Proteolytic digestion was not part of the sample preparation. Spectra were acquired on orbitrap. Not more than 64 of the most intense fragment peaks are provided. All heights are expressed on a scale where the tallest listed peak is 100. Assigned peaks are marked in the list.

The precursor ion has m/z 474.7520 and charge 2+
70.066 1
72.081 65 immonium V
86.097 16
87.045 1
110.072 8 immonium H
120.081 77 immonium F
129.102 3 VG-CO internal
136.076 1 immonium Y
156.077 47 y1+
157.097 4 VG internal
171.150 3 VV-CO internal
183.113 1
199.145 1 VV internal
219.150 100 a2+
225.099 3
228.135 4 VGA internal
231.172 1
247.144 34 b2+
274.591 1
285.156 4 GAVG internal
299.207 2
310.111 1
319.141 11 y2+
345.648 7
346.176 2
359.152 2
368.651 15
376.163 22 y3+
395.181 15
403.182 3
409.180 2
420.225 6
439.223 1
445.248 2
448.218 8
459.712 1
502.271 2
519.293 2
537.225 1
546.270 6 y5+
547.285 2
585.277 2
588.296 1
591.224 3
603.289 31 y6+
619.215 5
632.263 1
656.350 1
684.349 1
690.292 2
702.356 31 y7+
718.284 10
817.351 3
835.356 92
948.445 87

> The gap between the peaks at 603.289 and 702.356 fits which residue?
A difference of 99.067 is observed; it matches valine (V), residue mass 99.068.

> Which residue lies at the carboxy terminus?
Histidine, written H.

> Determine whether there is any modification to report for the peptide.
Negative.

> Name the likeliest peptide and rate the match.
FVVGAVGYH
Certainty: 0.99

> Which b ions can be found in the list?
b2.

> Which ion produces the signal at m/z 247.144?
Ion: b2+. m/z: 247.144. Corresponds to the first 2 residues (FV), charge 1+.